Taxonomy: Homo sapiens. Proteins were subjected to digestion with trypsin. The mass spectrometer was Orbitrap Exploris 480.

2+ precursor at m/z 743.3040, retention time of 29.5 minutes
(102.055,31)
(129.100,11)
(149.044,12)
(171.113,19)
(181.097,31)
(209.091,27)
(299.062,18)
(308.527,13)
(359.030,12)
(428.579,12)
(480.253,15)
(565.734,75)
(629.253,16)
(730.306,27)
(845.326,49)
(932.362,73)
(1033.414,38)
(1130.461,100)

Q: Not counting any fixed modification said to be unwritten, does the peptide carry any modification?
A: Yes, record methylthio (MMTS) blocking on C9.

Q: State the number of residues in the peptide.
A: It has 13 residues.

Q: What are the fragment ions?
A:
102.055  a1
209.091  b2-H2O
480.253  y4
565.734  y10 2+
629.253  y5
730.306  y6
845.326  y7
932.362  y8
1033.414  y9
1130.461  y10

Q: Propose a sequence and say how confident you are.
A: EPEPTSDTC(mmts)GFTR
Est. probability: 99%

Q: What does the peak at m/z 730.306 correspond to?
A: It is y6 at m/z 730.306: the last 6 residues (TCGFTR), charge 1+.